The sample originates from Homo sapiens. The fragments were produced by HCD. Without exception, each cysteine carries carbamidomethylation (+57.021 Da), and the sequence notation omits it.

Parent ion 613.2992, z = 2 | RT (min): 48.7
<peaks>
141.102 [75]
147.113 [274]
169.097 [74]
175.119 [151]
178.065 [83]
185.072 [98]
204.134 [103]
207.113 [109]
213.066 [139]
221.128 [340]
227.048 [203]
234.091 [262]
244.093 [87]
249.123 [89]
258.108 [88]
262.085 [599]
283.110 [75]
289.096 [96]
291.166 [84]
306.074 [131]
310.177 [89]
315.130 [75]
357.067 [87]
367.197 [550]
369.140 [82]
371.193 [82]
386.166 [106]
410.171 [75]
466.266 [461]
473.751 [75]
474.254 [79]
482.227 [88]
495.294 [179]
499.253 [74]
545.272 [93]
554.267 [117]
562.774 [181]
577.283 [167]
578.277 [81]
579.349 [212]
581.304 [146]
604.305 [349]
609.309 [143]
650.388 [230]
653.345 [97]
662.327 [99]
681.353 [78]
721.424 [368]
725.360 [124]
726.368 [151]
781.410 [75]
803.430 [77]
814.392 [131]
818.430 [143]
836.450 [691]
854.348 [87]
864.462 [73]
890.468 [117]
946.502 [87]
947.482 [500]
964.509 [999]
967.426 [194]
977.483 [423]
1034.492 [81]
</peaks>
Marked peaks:
964.509	y(9)
836.450	y(8)
262.085	b(2)
367.197	y(3)
947.482	y(9)-NH3
466.266	y(4)
721.424	y(7)
147.113	y(1)
234.091	a(2)
650.388	y(6)
579.349	y(5)
562.774	y(10) 2+
386.166	internal-QDAA
289.096	internal-CQ
310.177	y(2)
258.108	internal-DAA
244.093	internal-QD
946.502	y(9)-H2O
371.193	internal-DAAI
474.254	y(9)-H2O 2+ iso1
473.751	y(9)-H2O 2+
315.130	internal-QDA
Possible sequences:
1. TCQDAAIVGYK [0.99]
Modifications: only the fixed ones
Monoisotopic mass: 1224.5809 Da
Matched intensity: 53%
Organism: Homo sapiens
Neutral mass: 1224.584 Da